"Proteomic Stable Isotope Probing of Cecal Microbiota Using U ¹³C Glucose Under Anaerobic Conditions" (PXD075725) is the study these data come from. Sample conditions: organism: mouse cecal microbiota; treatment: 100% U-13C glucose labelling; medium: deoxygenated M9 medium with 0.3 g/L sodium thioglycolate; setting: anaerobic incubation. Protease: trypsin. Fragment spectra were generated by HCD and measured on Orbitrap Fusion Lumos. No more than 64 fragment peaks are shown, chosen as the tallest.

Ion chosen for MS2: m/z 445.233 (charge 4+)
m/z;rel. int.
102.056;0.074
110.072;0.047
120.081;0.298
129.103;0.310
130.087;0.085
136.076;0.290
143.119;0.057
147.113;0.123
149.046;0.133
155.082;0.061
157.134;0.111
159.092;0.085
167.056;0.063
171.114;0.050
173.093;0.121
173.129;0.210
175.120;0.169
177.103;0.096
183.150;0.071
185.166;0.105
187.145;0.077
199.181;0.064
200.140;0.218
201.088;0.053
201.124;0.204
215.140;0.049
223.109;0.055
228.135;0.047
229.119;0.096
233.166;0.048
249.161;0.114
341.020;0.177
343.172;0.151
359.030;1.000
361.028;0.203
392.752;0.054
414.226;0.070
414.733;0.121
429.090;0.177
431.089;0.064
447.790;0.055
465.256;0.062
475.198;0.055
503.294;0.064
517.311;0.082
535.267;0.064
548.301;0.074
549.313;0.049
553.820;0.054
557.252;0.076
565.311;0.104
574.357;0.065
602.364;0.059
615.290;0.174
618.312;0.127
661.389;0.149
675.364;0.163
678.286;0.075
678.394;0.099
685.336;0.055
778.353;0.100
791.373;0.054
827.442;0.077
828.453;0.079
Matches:
  VEAEN[+0.9840]GATAGKFDLAKR [0.65]
Fragment assignments: 102.056: imm(E), 120.081: imm(F), 175.120: y1, 201.124: a2, 229.119: b2, 503.294: y9 2+, 535.267: b16 3+, 553.820: y10 2+, 602.364: y5, 675.364: y13 2+